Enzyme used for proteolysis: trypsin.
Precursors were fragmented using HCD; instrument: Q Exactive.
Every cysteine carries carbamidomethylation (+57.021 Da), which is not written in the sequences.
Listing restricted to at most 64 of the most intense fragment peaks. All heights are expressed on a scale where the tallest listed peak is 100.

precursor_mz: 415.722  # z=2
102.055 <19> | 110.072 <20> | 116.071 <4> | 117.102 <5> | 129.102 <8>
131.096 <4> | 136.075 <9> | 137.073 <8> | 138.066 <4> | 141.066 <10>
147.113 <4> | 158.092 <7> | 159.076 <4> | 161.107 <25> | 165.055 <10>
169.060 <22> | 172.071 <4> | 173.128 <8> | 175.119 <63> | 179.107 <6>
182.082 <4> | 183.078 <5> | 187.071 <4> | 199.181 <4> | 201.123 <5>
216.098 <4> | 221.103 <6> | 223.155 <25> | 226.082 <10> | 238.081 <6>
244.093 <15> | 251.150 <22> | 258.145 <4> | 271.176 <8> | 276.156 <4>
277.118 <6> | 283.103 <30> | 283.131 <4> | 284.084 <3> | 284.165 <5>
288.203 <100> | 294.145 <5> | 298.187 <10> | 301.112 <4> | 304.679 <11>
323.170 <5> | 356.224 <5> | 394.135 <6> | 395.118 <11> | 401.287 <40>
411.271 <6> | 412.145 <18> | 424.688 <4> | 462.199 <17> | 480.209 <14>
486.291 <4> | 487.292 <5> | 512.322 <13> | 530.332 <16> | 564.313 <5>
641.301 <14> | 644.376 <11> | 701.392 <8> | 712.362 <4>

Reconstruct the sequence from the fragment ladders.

The precursor at m/z 415.722, charge 2+, has a neutral mass of 829.429 Da.

y ladder as read from the C-terminus, with water plus a proton (19.018) as the base:
y1 175.119: +156.101 = R
y2 288.203: +113.084 = L/I
y3 401.287: +113.084 = L/I
y4 530.332: +129.045 = E
y5 644.376: +114.044 = N
y6 701.392: +57.016 = G
Mass difference, last y ion to MH+: 129.04 = E

b ions in order from the N-terminus, measured from a proton (1.007):
b(n) 187.071: +186.064 = possibly W, or A + D, or E + G
b(n) 301.112: +114.041 = N

Result: EGNEIIR, 829.429 Da (calculated). Note that the steps do not separate L from I.

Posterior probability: 99%
Fragment matches:
102.06 a1
158.09 y1-NH3
159.08 a2
169.06 b2-H2O
172.07 int. GN
175.12 y1
187.07 b2
216.10 int. NE-CO
226.08 int. NE-H2O
244.09 int. NE
271.18 y2-NH3
283.10 b3-H2O
284.08 b3-NH3
288.20 y2
301.11 b3
401.29 y3
412.15 b4-H2O
512.32 y4-H2O
530.33 y4
644.38 y5
701.39 y6